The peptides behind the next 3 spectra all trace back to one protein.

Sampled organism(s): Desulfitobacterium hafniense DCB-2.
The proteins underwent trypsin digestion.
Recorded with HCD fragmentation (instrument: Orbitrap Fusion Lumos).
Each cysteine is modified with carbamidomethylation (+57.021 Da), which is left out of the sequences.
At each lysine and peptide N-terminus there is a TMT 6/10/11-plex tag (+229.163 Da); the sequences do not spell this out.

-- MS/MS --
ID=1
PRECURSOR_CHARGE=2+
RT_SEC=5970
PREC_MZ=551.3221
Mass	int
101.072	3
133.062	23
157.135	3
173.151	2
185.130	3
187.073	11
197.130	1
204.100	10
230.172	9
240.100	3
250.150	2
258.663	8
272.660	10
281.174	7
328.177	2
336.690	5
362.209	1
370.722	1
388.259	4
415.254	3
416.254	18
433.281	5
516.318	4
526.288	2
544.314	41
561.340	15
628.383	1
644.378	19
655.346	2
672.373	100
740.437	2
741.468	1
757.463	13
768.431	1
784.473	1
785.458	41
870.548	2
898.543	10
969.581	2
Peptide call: WQQILAN
Certainty: 0.99
Competing matches: none in contention
Ions assigned: 101.072 -> imm. Q | 133.062 -> y1 | 157.135 -> internal LA-CO | 185.130 -> internal LA | 187.073 -> y2-NH3 | 204.100 -> y2 | 230.172 -> tag ion | 388.259 -> a1 | 416.254 -> b1 | 516.318 -> a2 | 544.314 -> b2 | 644.378 -> a3 | 655.346 -> b3-NH3 | 672.373 -> b3 | 757.463 -> a4 | 768.431 -> b4-NH3 | 785.458 -> b4 | 870.548 -> a5 | 898.543 -> b5 | 969.581 -> b6

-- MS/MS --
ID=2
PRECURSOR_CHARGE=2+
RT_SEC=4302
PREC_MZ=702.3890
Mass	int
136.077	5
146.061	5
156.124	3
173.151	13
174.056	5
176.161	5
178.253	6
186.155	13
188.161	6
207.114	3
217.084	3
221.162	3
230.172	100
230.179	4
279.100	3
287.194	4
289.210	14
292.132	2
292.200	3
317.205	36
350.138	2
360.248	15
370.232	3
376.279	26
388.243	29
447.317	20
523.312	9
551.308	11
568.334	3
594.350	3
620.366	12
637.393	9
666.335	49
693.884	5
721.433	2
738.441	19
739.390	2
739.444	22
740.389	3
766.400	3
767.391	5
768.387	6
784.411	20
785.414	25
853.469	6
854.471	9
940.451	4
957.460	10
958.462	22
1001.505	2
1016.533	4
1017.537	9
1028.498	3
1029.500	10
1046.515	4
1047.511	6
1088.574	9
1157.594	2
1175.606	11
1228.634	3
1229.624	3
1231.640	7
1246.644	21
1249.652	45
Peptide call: SAYDTW[Trp->Kynurenin]AK
Certainty: 0.90
Competing matches: none in contention
Ions assigned: 136.077 -> imm. Y | 230.172 -> tag ion | 289.210 -> a1 | 317.205 -> b1 | 350.138 -> internal AYD | 360.248 -> a2 | 370.232 -> b2-H2O | 376.279 -> y1 | 388.243 -> b2 | 447.317 -> y2 | 523.312 -> a3 | 551.308 -> b3 | 620.366 -> y3-NH3 | 637.393 -> y3 | 666.335 -> b4 | 738.441 -> y4 | 739.390 -> a5 | 767.391 -> b5 | 853.469 -> y5 | 957.460 -> b6 | 1016.533 -> y6 | 1028.498 -> b7

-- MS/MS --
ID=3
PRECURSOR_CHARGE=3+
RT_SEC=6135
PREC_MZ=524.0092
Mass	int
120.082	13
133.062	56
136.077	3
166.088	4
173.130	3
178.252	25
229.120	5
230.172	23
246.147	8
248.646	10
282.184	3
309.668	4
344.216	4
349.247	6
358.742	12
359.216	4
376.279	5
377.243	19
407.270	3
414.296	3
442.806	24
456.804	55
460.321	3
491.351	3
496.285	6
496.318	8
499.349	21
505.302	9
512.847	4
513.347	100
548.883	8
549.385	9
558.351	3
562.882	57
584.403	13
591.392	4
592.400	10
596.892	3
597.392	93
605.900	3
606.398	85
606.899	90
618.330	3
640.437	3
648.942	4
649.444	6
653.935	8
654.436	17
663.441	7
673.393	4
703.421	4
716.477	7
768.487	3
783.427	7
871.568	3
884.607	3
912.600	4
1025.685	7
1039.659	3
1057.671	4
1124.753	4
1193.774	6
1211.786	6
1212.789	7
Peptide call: EKPVLVSLIN
Certainty: 0.99
Competing matches: none in contention
Ions assigned: 133.062 -> y1 | 229.120 -> y2-NH3 | 230.172 -> tag ion | 246.147 -> y2 | 358.742 -> b2++ | 359.216 -> b1 | 407.270 -> b3++ | 456.804 -> b4++ | 496.318 -> internal PVLVS | 513.347 -> b5++ | 562.882 -> b6++ | 597.392 -> b7-H2O++ | 606.398 -> b7++ | 606.899 -> b7++ isotope | 653.935 -> b8-H2O++ | 716.477 -> b2 | 884.607 -> a4 | 912.600 -> b4 | 1025.685 -> b5 | 1124.753 -> b6 | 1193.774 -> b7-H2O | 1211.786 -> b7 | 1212.789 -> b7 isotope

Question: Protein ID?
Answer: Glycine betaine methyltransferase (mtgB, Q24SP7).

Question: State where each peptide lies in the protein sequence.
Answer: EKPVLVSLIN (193-202), SAYDTWAK (425-432), WQQILAN (445-451).

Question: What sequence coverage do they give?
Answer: 25 of 479 residues covered (5%).